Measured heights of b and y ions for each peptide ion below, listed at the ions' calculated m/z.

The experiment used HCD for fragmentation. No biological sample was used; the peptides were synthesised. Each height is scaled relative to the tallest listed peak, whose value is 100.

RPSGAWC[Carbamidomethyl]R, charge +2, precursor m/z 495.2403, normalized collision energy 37
175.119 70 (y1)
254.161 3 (b2)
328.169 3 (b6(2+))
335.150 3 (y2)
341.193 2 (b3)
398.215 8 (b4)
408.185 3 (b7(2+))
417.190 20 (y7(2+))
469.252 23 (b5)
521.229 6 (y3)
592.266 2 (y4)
649.287 19 (y5)
655.331 36 (b6)
736.320 38 (y6)
815.362 17 (b7)
833.372 100 (y7)

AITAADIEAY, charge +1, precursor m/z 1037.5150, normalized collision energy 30
182.081 6 (y1)
185.128 16 (b2)
253.118 4 (y2)
286.176 32 (b3)
357.213 30 (b4)
428.250 27 (b5)
543.277 100 (b6)
656.361 17 (b7)
785.404 10 (b8)
856.441 4 (b9)

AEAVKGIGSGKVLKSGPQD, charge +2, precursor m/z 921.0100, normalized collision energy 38
201.087 69 (b2)
262.103 4 (y2)
272.124 100 (b3)
359.156 26 (y3)
371.193 13 (b4)
416.178 9 (y4)
499.287 3 (b5)
503.210 6 (y5)
556.309 15 (b6)
631.305 25 (y6)
669.393 6 (b7)
671.870 2 (y14(2+))
713.425 2 (b15(2+))
735.917 7 (y15(2+))
744.389 16 (y7)
785.452 1 (y16(2+))
820.970 1 (y17(2+))
843.457 5 (y8)
971.552 2 (y9)
998.563 3 (b11)
1028.573 3 (y10)
1097.631 3 (b12)
1115.605 3 (y11)
1172.627 13 (y12)
1210.715 3 (b13)
1285.711 2 (y13)
1338.810 2 (b14)
1342.733 11 (y14)
1470.828 4 (y15)

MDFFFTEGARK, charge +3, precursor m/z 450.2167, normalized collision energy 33
147.113 29 (y1)
216.140 6 (y4(2+))
247.075 38 (b2)
280.661 3 (y5(2+))
331.185 9 (y6(2+))
374.251 3 (y3)
394.143 17 (b3)
404.719 28 (y7(2+))
431.272 69 (y4)
478.253 27 (y8(2+))
541.212 3 (b4)
551.788 8 (y9(2+))
560.315 55 (y5)
609.301 10 (y10(2+))
661.363 100 (y6)
808.431 90 (y7)
955.500 32 (y8)

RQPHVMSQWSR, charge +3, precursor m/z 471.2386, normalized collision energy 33
175.119 13 (y1)
260.143 99 (b4(2+))
262.151 6 (y2)
285.167 12 (b2)
309.677 38 (b5(2+))
375.197 7 (b6(2+))
382.220 7 (b3)
418.713 3 (b7(2+))
447.219 1 (y7(2+))
448.230 15 (y3)
482.743 2 (b8(2+))
515.748 2 (y8(2+))
519.279 100 (b4)
564.274 1 (y9(2+))
576.289 13 (y4)
618.347 9 (b5)
628.304 1 (y10(2+))
663.321 66 (y5)
749.388 2 (b6)
794.361 76 (y6)
893.430 19 (y7)
964.478 2 (b8)
1030.489 1 (y8)

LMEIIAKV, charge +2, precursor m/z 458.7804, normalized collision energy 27
118.086 13 (y1)
245.132 36 (b2)
246.181 16 (y2)
317.218 21 (y3)
374.174 24 (b3)
400.241 1 (b7(2+))
402.238 5 (y7(2+))
430.302 21 (y4)
487.258 9 (b4)
543.386 24 (y5)
600.343 2 (b5)
671.380 2 (b6)
672.429 100 (y6)
803.470 40 (y7)

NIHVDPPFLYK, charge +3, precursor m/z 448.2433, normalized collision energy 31
147.113 39 (y1)
212.134 2 (y3(2+))
228.134 2 (b2)
290.148 16 (b5(2+))
310.176 80 (y2)
334.194 15 (y5(2+))
338.674 9 (b6(2+))
365.193 30 (b3)
382.721 21 (y6(2+))
387.201 5 (b7(2+))
423.260 51 (y3)
464.262 11 (b4)
558.298 6 (y9(2+))
570.329 74 (y4)
579.289 100 (b5)
614.840 2 (y10(2+))
667.381 74 (y5)
676.341 32 (b6)
764.434 46 (y6)
879.461 3 (y7)
920.462 3 (b8)
978.529 2 (y8)

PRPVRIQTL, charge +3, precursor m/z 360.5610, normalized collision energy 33
127.584 4 (b2(2+))
132.102 46 (y1)
233.150 10 (y2)
254.161 49 (b2)
303.695 100 (b5(2+))
360.237 22 (b6(2+))
424.267 64 (b7(2+))
450.282 7 (b4)
474.791 7 (b8(2+))
606.383 2 (b5)
719.468 1 (b6)

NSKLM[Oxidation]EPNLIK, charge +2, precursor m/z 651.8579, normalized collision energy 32
147.113 95 (y1)
202.082 26 (b2)
260.197 55 (y2)
330.177 26 (b3)
373.281 16 (y3)
443.261 53 (b4)
465.721 37 (b8(2+))
522.263 34 (b9(2+))
551.320 97 (y9(2+))
578.805 8 (b10(2+))
584.377 95 (y5)
590.297 16 (b5)
594.836 61 (y10(2+))
713.419 34 (y6)
719.339 32 (b6)
816.392 5 (b7)
860.455 76 (y7)
930.435 37 (b8)
973.539 100 (y8)
1043.519 37 (b9)
1101.634 16 (y9)
1156.603 13 (b10)

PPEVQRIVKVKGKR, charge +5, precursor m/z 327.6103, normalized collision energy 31
175.119 50 (y1)
180.621 4 (y3(2+))
195.113 10 (b2)
244.669 20 (y4(2+))
294.203 21 (y5(2+))
303.214 7 (y2)
324.155 17 (b3)
354.195 35 (b6(2+))
358.250 17 (y6(2+))
360.235 100 (y3)
361.921 5 (y9(3+))
404.607 10 (y10(3+))
407.785 5 (y7(2+))
410.737 4 (b7(2+))
423.224 2 (b4)
437.630 19 (y11(3+))
460.272 2 (b8(2+))
464.327 1 (y8(2+))
480.644 30 (y12(3+))
488.330 84 (y4)
542.377 2 (y9(2+))
587.399 39 (y5)
606.407 11 (y10(2+))
655.941 3 (y11(2+))
715.494 11 (y6)

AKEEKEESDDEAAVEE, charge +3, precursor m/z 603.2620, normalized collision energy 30
148.060 100 (y1)
200.139 11 (b2)
277.103 30 (y2)
329.182 4 (b3)
376.171 4 (y3)
458.225 8 (b4)
523.735 3 (b9(2+))
581.249 15 (b10(2+))
645.770 28 (b11(2+))
681.289 79 (b12(2+))
715.362 4 (b6)
716.807 89 (b13(2+))
766.342 18 (b14(2+))
830.863 4 (b15(2+))
844.405 7 (b7)
931.437 3 (b8)
1046.464 3 (b9)
1161.491 3 (b10)
1290.533 3 (b11)
1361.570 4 (b12)
1432.607 7 (b13)

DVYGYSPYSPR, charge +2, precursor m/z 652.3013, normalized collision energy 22
215.103 32 (b2)
272.172 11 (y2)
310.164 2 (y5(2+))
359.204 8 (y3)
378.166 17 (b3)
435.187 28 (b4)
522.267 2 (y4)
545.254 100 (y9(2+))
598.251 16 (b5)
619.320 66 (y5)
685.283 12 (b6)
706.352 82 (y6)
869.415 28 (y7)
926.437 66 (y8)
945.399 1 (b8)
1032.431 2 (b9)
1089.500 35 (y9)